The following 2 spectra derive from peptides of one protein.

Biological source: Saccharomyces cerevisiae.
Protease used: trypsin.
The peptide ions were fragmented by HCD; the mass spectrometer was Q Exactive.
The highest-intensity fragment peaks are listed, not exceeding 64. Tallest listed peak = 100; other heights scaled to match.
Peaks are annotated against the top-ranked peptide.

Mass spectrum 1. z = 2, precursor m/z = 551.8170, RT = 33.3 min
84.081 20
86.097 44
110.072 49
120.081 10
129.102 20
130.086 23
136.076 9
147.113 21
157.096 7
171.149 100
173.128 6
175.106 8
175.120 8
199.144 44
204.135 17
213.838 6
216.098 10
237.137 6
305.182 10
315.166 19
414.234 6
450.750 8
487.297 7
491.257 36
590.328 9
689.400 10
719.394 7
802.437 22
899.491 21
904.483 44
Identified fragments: y1+ (147.113), y2+ (204.135), y3+ (305.182), y4+ (491.257), y5+ (590.328), y6+ (689.400), y8+ (904.483), b2+ (199.144), b4+ (414.234), b8+ (899.491), y1-H2O+ (129.102), y1-NH3+ (130.086), a2+ (171.149), internal-TN (216.098), internal-VTN (315.166), immonium K-NH3 (84.081)
Rank 1: VVTNVVWTGK
Reliability: 99%

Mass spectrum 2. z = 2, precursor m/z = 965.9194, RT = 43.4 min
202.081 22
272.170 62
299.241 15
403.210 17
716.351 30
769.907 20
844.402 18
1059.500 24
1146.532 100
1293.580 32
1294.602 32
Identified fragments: y2+ (272.170), y3+ (403.210), y6+ (716.351), y7+ (844.402), y9+ (1059.500), y10+ (1146.532), y11+ (1293.580), b2+ (202.081)
Rank 1: NSSSDFFSTNQGQQMPR
Reliability: 99%

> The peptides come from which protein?
Membrane-anchored lipid-binding protein YSP2 (YSP2, Q06681).

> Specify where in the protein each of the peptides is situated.
NSSSDFFSTNQGQQMPR (595-611), VVTNVVWTGK (1182-1191).

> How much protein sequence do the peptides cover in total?
The coverage comes to 27 of 1438 residues, or 2%.